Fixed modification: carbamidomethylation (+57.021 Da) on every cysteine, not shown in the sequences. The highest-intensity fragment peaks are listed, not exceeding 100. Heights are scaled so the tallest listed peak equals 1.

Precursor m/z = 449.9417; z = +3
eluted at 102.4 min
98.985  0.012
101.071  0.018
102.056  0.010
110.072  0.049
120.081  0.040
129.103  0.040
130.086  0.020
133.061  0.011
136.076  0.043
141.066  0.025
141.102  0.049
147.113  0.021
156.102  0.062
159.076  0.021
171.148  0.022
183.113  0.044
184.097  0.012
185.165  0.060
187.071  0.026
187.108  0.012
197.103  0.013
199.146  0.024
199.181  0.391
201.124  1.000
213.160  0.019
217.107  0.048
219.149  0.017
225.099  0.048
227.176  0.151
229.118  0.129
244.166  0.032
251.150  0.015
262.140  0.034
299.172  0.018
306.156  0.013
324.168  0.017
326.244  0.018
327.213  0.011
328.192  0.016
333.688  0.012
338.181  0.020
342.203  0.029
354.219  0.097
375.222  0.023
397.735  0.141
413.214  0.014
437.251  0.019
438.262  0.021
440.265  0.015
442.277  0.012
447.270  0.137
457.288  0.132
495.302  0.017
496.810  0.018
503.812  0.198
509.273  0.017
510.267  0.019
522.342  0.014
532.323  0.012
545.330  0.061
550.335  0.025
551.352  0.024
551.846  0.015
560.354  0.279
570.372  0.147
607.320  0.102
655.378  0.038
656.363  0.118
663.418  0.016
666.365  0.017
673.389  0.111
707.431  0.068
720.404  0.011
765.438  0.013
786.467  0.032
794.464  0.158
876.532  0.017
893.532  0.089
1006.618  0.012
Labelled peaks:
y1+ +K 147.113
y2+ +P 244.166
y4+ +GR 457.288
y5+ +L 570.372
y6+ +H 707.431
y6++ 354.219
y7+ +S 794.464
y7++ 397.735
y8+ +V 893.532
y8++ 447.270
y9+ +L 1006.618
y9++ 503.812
y10++ +I 560.354
b2+ +DI 229.118
b3+ +I 342.203
y1-H2O+ 129.103
y1-NH3+ 130.086
y4-NH3+ 440.265
y8-H2O++ 438.262
y9-NH3++ 495.302
y10-H2O++ 551.352
y10-NH3++ 551.846
a2+ 201.124
internal LV-CO 185.165
internal VS 187.108
internal SH-CO 197.103
internal LV 213.160
internal SH 225.099
internal HL 251.150
internal VSH-H2O 306.156
internal VSH 324.168
internal ILV 326.244
internal LGR 327.213
internal SHL 338.181
internal LVSH 437.251
Imm-H 110.072
Best hit: DIILVSHLGRPK - 99%
Modifications: none
Molecular formula: C61H106N18O16
Monoisotopic mass: 1346.8034 Da
Precursor error: -0.1 ppm
Intensity explained: 64%
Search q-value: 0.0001
Observed mass: 1346.803 Da
Residues the ladder does not order: D1-I2, G9-R10
Probable second peptide in the scan: LIQGLLDK/2 at m/z 450.28, with b2+ 227.176, y2+ 262.140, y3+ 375.222, y5+ 545.330, y6+ 673.389, y7+ 786.467

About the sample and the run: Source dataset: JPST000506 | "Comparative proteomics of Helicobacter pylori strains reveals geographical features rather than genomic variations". Sample details: organism: Helicobacter pylori. The proteins had been digested by trypsin.